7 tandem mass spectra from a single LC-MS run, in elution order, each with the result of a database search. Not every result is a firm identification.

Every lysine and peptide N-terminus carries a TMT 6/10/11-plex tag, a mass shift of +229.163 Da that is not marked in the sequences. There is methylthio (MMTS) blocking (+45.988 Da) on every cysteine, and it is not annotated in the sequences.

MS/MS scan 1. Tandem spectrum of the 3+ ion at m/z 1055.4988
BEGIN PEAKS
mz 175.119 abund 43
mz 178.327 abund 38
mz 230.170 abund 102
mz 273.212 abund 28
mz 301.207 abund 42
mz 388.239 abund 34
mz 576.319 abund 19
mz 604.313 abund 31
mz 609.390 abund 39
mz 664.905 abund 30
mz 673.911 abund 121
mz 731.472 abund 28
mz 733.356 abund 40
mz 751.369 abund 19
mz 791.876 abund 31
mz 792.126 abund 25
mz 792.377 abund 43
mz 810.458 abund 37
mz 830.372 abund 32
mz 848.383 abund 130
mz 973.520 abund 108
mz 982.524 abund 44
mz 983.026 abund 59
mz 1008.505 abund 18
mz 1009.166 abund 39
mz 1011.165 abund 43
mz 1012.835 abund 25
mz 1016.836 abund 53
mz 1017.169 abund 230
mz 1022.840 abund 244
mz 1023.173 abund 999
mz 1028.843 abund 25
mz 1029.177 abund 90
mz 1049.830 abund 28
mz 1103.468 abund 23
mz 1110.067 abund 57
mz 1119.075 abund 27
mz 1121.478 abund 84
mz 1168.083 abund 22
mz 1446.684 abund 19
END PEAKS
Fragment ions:
175.119,y1
230.170,whole tag
273.212,a1
301.207,b1
388.239,b2
576.319,a4
604.313,b4
609.390,y7^2
664.905,y8-H2O^2
673.911,y8^2
731.472,y5
733.356,b5
810.458,y11^2
830.372,b6-H2O
848.383,b6
973.520,y15-H3PO4^2
1022.840,parent-H3PO4^3
1049.830,parent-NH3^3
1103.468,b9-H2O
1110.067,y18-H3PO4^2
1121.478,b9
Leading candidate: ASSEEDGTN[Deamidated]GAS[Phospho]EASDEKEAAGKR (confidence 0.90)
Precursor mass error: -0.5 ppm
Matched intensity: 41%
Organism: Mus musculus
Neutral mass: 3163.475 Da

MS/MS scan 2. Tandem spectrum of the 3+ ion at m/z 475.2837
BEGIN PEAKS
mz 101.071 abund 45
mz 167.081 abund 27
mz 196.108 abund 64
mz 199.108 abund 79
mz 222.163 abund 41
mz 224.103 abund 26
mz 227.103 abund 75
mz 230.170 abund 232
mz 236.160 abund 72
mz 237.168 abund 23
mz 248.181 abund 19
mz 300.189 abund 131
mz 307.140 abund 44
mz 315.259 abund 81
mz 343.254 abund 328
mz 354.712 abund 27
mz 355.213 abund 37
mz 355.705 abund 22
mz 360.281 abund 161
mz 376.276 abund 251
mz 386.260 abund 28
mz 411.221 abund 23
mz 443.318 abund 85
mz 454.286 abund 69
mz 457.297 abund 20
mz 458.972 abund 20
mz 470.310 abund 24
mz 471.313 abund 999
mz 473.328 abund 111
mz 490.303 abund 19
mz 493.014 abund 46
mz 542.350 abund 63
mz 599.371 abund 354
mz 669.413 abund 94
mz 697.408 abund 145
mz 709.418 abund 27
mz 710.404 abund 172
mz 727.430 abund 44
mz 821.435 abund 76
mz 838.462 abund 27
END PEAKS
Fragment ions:
101.071,immonium Q
167.081,int S[Dehydrated]P
199.108,int PE-CO
224.103,int GS[Dehydrated]P
227.103,int PE
230.170,whole tag
237.168,y2^2
300.189,y4^2
315.259,a1
343.254,b1
355.213,y5-H2O^2
355.705,y5-NH3^2
376.276,y1
443.318,a2
454.286,b2-NH3
471.313,b2
473.328,y2
542.350,y3
599.371,y4
669.413,a4
697.408,b4
709.418,y5-H2O
710.404,y5-NH3
727.430,y5
838.462,y6-H2O
Leading candidate: LQPEQGS[Dehydrated]PK (confidence 0.90)
Precursor mass error: +3.9 ppm
Matched intensity: 84%
Organism: Mus musculus
Neutral mass: 1422.829 Da

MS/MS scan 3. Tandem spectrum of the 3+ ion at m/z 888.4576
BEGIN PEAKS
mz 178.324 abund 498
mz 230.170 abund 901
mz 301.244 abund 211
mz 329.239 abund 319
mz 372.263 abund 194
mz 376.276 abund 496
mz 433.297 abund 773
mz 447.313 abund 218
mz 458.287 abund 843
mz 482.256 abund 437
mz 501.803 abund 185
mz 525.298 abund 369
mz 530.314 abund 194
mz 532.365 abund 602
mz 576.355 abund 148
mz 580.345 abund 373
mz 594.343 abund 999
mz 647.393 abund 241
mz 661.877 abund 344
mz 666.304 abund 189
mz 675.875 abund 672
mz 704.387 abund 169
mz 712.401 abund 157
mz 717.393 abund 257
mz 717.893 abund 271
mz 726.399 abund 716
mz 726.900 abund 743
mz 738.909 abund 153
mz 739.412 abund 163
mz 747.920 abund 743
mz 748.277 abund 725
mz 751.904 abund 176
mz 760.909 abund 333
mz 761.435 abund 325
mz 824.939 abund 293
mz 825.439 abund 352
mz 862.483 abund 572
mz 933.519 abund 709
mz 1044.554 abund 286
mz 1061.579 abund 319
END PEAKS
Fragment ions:
230.170,whole tag
301.244,a1
329.239,b1
372.263,b3^2
376.276,y1
433.297,y2
458.287,b5^2
501.803,b6^2
530.314,b7^2
532.365,y3
594.343,b8^2
647.393,y4
675.875,b9^2
717.393,b10-H2O^2
717.893,b10-H2O^2 M+1
726.399,b10^2
726.900,b10^2 M+1
761.435,y5
862.483,y6
933.519,y7
1044.554,y8-NH3
1061.579,y8
Leading candidate: VGKGDSGQYTCQATNDVGK isolated at M+2 (confidence 0.99)
Matched intensity: 65%
Organism: Mus musculus
Neutral mass: 2662.351 Da (M+2 peak)

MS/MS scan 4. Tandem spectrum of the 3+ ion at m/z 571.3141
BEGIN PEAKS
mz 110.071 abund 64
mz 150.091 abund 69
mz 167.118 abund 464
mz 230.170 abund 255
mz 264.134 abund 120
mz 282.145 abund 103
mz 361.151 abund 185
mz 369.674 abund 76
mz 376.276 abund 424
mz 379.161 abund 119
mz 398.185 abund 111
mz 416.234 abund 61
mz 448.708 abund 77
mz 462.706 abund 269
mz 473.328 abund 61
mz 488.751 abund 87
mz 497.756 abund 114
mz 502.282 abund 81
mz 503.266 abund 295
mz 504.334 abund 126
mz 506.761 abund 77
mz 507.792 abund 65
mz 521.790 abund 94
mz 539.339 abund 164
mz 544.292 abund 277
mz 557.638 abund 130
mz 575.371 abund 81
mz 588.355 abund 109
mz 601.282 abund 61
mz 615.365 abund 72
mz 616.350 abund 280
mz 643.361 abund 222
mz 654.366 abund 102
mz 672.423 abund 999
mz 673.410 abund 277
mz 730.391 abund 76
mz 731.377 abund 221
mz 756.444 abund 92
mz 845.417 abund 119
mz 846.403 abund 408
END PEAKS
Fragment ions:
230.170,whole tag
376.276,y1
539.339,y2
544.292,b3
615.365,a4
643.361,b4
654.366,y3
756.444,b5
Leading candidate: AQDVISNTN[Deamidated]YK (confidence 0.90); or AQDVISN[Deamidated]TNYK (confidence 0.05)
The peaks do not settle the modification site.
Precursor mass error: +0.6 ppm
Matched intensity: 23%
Organism: Mus musculus
Neutral mass: 1710.920 Da

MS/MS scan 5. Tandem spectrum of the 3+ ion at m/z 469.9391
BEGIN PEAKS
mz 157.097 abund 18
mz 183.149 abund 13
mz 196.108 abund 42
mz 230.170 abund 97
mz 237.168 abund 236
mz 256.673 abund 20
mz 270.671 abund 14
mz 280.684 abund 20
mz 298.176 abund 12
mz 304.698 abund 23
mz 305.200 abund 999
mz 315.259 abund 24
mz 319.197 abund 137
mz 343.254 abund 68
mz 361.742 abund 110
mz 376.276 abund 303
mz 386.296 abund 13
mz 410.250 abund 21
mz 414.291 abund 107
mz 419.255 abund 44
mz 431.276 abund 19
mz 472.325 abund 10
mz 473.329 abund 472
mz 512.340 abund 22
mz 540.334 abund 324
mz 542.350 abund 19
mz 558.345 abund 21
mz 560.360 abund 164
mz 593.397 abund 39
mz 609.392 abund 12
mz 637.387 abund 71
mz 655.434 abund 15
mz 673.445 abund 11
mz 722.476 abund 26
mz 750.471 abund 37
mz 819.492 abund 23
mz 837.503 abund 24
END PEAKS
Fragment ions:
230.170,whole tag
237.168,y2^2
280.684,y3^2
298.176,int PLS
315.259,a1
343.254,b1
376.276,y1
386.296,a2
414.291,b2
473.329,y2
540.334,b4-H3PO4
542.350,y3-H2O
560.360,y3
637.387,b5-H3PO4
655.434,y4-H2O
673.445,y4
750.471,b6-H3PO4
837.503,b7-H3PO4
Leading candidate: LAGS[Phospho]PLSPK (confidence 0.99)
Precursor mass error: +1.0 ppm
Matched intensity: 56%
Organism: Mus musculus
Neutral mass: 1406.795 Da

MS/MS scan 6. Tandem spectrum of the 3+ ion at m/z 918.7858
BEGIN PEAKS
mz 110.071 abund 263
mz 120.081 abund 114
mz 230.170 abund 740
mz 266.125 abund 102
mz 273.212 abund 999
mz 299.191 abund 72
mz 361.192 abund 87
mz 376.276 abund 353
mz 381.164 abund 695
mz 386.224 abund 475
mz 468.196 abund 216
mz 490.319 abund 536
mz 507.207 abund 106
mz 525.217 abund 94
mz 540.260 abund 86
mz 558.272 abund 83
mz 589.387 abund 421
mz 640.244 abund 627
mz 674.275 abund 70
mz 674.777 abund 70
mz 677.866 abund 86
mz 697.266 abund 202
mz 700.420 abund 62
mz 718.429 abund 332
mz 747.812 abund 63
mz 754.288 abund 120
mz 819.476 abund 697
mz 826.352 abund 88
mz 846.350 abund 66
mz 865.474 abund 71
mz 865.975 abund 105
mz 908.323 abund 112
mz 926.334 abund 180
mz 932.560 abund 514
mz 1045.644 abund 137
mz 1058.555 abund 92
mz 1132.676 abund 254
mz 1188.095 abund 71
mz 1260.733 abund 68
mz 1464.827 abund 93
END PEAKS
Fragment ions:
110.071,immonium H
120.081,immonium F
230.170,whole tag
266.125,int HQ
376.276,y1
490.319,y2
589.387,y3
700.420,y4-H2O
718.429,y4
819.476,y5
865.474,y13^2
865.975,y13^2 M+1
932.560,y6
1045.644,y7
1132.676,y8
1260.733,y9
1464.827,y11
Leading candidate: CSGN[Deamidated]GGGDVHQGFQSLLTEVNK isolated at M+2 (confidence 0.75); or CSGNGGGDVHQGFQSLLTEVNK isolated at M+3 (confidence 0.10); or none of these (confidence 0.15)
Deamidation and a 13C precursor both add about 1 Da.
Neutral mass: 2753.336 Da (M+2 peak)

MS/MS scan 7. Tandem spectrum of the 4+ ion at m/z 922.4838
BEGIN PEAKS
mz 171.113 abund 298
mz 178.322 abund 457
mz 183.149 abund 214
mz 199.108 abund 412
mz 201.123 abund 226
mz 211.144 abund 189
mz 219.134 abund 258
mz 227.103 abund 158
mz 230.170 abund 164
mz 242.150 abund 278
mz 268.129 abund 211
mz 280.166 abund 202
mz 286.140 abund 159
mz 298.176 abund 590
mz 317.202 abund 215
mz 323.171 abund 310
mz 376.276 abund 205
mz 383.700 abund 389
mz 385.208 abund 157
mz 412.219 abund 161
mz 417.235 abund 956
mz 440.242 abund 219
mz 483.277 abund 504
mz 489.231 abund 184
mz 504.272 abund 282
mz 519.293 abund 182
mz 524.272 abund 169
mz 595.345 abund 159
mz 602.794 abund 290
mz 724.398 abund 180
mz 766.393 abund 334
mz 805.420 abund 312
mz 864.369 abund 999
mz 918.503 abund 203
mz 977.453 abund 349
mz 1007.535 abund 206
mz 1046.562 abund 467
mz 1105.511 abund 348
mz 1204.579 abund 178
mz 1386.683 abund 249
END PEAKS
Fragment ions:
171.113,int PT-CO
183.149,int PL-CO
199.108,int PT
201.123,y2-H2O
211.144,int PL
219.134,y2
227.103,int PE
230.170,whole tag
242.150,int LQ
268.129,int PTS-H2O
280.166,int LSP-H2O
286.140,int PTS
298.176,int LSP
317.202,b1
323.171,int PPGA
385.208,int SPLS
412.219,int PVSQ
417.235,y4
483.277,b3-H3PO4
519.293,int PPGAPV
524.272,int PLSPE
595.345,int PLSPLS
766.393,b6-H3PO4
864.369,b6
977.453,b7
1007.535,b8-H3PO4
1105.511,b8
1204.579,b9
1386.683,b11-H2O
Leading candidate: SPS[Phospho]PGELQVLSPLSPLSPEPPGAPVSQALQPTSL (confidence 0.60); or none of these (confidence 0.40)
Neutral mass: 3685.906 Da

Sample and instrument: Sample from Mus musculus. Experimental condition: strain: C57BL/6J; material: quadriceps muscle; extract: TiO2 phosphopeptide enrichment (acetyl-lysine flow-through); sex: male; mixed groups: young, aged, aged + Corylin, pooled reference. Digestion was done with trypsin. Analysis was carried out on Orbitrap Fusion Lumos.